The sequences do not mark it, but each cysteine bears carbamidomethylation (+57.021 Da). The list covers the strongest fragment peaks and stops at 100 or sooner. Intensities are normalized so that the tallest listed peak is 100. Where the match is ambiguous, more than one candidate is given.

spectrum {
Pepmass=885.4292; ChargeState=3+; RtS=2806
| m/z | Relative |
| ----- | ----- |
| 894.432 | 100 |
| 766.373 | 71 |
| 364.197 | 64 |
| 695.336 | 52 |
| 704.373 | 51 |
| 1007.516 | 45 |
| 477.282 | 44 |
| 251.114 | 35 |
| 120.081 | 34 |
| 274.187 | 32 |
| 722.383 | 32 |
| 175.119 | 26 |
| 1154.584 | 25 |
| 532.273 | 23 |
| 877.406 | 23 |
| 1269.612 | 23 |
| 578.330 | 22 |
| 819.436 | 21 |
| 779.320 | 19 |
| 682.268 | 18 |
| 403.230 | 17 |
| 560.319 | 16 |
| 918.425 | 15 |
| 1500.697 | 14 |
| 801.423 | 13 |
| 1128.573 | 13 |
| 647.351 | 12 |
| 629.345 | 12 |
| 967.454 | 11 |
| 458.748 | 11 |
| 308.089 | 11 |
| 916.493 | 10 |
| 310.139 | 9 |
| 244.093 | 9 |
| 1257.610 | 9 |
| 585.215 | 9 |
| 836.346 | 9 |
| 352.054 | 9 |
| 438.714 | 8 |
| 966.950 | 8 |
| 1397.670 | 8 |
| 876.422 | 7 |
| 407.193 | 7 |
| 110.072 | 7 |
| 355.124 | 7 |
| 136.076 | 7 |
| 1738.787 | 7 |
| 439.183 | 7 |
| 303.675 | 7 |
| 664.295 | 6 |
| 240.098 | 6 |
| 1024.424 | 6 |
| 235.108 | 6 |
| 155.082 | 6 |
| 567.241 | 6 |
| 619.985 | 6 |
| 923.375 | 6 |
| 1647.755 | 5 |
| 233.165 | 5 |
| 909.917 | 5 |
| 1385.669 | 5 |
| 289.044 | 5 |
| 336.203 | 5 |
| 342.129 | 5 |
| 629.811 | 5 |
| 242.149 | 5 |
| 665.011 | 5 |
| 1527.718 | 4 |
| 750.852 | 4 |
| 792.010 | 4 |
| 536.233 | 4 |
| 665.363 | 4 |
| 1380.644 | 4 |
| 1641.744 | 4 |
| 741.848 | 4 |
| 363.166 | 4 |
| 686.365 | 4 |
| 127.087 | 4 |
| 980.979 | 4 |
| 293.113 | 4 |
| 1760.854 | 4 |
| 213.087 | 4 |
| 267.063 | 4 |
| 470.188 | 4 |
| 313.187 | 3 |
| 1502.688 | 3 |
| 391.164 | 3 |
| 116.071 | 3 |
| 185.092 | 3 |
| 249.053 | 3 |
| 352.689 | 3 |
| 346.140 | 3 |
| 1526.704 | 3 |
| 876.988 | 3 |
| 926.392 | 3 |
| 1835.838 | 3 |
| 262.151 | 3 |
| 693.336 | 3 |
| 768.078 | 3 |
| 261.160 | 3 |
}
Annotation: immonium H 110.072, immonium F 120.081, int(GP-CO) 127.087, immonium Y 136.076, int(GP) 155.082, y1+ 175.119, int(PD-CO) 185.092, int(PD) 213.087, int(FI-CO) 233.165, int(AY) 235.108, int(IQ) 242.149, int(QD) 244.093, b2+ 251.114, int(FI) 261.160, y2+ 274.187, int(YE) 293.113, int(PPD) 310.139, int(IQA) 313.187, a3+ 336.203, int(PDE) 342.129, b7-H2O++ 352.689, int(QAY) 363.166, b3+ 364.197, int(QDF) 391.164, y3+ 403.230, int(PPPD) 407.193, y7-H2O++ 438.714, int(PPDE) 439.183, b9++ 458.748, int(PDEQ) 470.188, b4+ 477.282, y4+ 532.273, int(PPPDE) 536.233, b5-H2O+ 560.319, int(PPDEQ) 567.241, b5+ 578.330, int(PDEQD) 585.215, b6-H2O+ 647.351, int(PPPDEQ) 664.295, b6+ 665.363, int(PPDEQD) 682.268, b13++ 693.336, y5+ 695.336, b7-H2O+ 704.373, b7+ 722.383, b14-H2O++ 741.848, b14++ 750.852, y6+ 766.373, b8-H2O+ 801.423, b8+ 819.436, y7-H2O+ 876.422, y7-NH3+ 877.406, y7+ 894.432, y15-NH3++ 909.917, b9+ 916.493, y15++ 918.425, y16++ 966.950, y16++ iso1 967.454, y8+ 1007.516, b11+ 1128.573, y9+ 1154.584, b12+ 1257.610, y10+ 1269.612, y11-NH3+ 1380.644, b13+ 1385.669, y11+ 1397.670, b14+ 1500.697, y12+ 1526.704, y12+ iso1 1527.718, y13+ 1641.744, b15+ 1647.755, y14+ 1738.787, b16+ 1760.854, y15+ 1835.838
ID: [+42.0106]-AHLLTSGPPPDEQDFIQAYEEVR, 0.99
Modifications: acetylation on the N-terminus | Chemical formula: C118H176N30O40 | Calculated monoisotopic mass: 2653.2660 Da | Error: -0.1 ppm | Order taken from the database: A1-H2

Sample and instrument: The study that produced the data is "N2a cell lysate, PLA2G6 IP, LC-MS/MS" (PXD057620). The sample analysed here came from Mus musculus. Conditions of this sample: strain: N2a; material: cell lysate; treatment: PLA2G6 antibody pull-down; medium: DMEM with 10% fetal bovine serum; extract: co-immunoprecipitation, in-gel trypsin digest. The protease here was trypsin. MS instrument: Q Exactive | fragmentation: HCD.